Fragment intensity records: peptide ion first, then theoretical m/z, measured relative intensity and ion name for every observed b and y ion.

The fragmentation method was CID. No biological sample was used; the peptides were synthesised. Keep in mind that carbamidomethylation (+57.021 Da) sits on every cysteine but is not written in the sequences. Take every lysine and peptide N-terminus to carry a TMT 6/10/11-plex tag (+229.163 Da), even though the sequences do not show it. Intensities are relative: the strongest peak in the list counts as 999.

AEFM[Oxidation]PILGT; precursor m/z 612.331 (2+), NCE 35
934.49	999 (b6)
500.31	800 (y5)
724.35	600 (b4)
290.17	200 (y3)
1047.57	200 (b7)

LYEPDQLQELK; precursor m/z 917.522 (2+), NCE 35
1199.68	999 (y8)
635.36	759 (b3)
847.44	609 (b5)
987.60	490 (y6)
1491.79	290 (y10)
506.32	240 (b2)
489.36	190 (y2)
343.25	180 (b1)
1345.68	180 (b9)
1328.73	170 (y9)
376.28	150 (y1)
746.46	150 (y4)
1458.77	140 (b10)
618.40	130 (y3)
975.50	120 (b6)
859.55	100 (y5)
1088.58	100 (b7)
1216.64	90 (b8)
600.35	50 (y8++)
1102.63	30 (y7)
732.41	20 (b4)

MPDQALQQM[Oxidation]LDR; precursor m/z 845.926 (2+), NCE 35
573.29	999 (b3)
361.21	500 (b1)
1118.56	500 (y9)
1330.64	500 (y11)
772.39	125 (b5)
806.38	125 (y6)
885.47	125 (b6)
1516.73	125 (b11)

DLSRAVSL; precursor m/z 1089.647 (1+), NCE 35
745.46	999 (y7)
958.55	260 (b7)
632.37	100 (y6)
701.41	70 (b4)
871.52	60 (b6)
545.31	30 (b3)
772.45	30 (b5)
458.28	20 (b2)
345.20	10 (b1)

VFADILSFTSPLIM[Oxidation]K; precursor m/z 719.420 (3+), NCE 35
846.53	999 (y5)
634.86	881 (y9++)
423.77	529 (y5++)
523.31	470 (y2)
636.40	294 (y3)
376.28	235 (y1)
933.56	235 (y6)
467.29	176 (y6++)
691.40	176 (y10++)
888.54	176 (b6)
775.46	118 (b5)
975.57	118 (b7)
1034.61	118 (y7)
1310.72	118 (b10)
318.70	59 (y3++)
591.34	59 (y8++)
1223.69	59 (b9)